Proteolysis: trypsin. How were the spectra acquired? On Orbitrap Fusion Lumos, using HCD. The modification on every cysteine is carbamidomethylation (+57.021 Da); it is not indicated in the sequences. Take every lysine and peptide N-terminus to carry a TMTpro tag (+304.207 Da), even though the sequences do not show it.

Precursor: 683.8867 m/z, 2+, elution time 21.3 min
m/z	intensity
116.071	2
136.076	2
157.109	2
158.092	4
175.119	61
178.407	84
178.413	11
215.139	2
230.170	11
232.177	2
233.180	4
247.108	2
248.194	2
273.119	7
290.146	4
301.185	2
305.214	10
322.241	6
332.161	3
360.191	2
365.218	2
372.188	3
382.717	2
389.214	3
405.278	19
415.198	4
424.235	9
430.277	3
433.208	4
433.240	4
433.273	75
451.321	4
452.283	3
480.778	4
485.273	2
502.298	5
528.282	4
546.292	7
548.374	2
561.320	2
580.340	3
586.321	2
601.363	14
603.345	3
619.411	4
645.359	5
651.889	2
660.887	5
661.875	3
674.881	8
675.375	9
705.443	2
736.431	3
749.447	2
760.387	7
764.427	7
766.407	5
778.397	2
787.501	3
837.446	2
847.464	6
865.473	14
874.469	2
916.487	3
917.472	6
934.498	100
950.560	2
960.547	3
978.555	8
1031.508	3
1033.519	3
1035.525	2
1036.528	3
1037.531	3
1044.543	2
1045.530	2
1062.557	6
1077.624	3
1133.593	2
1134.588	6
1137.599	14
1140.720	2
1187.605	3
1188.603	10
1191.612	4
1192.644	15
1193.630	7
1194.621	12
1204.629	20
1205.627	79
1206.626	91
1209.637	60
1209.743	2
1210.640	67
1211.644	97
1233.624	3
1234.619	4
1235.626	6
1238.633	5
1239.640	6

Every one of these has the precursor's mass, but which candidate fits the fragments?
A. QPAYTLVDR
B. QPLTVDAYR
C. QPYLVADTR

Answer: A (QPAYTLVDR).

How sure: near certain
Peak assignments: 136.076 [imm. Y] | 157.109 [y1-H2O] | 158.092 [y1-NH3] | 175.119 [y1] | 273.119 [y2-NH3] | 290.146 [y2] | 305.214 [cleaved tag] | 332.161 [int PAY] | 372.188 [y3-NH3] | 389.214 [y3] | 405.278 [a1] | 433.208 [int PAYT] | 433.273 [b1] | 485.273 [y4-NH3] | 502.298 [y4] | 546.292 [int PAYTL] | 586.321 [y5-NH3] | 601.363 [b3] | 603.345 [y5] | 645.359 [int PAYTLV] | 674.881 [precursor-H2O++] | 675.375 [precursor-NH3++] | 736.431 [a4] | 764.427 [b4] | 766.407 [y6] | 837.446 [y7] | 847.464 [b5-H2O] | 865.473 [b5] | 916.487 [y8-H2O] | 917.472 [y8-NH3] | 934.498 [y8] | 950.560 [a6] | 960.547 [b6-H2O] | 978.555 [b6] | 1077.624 [b7] | 1192.644 [b8]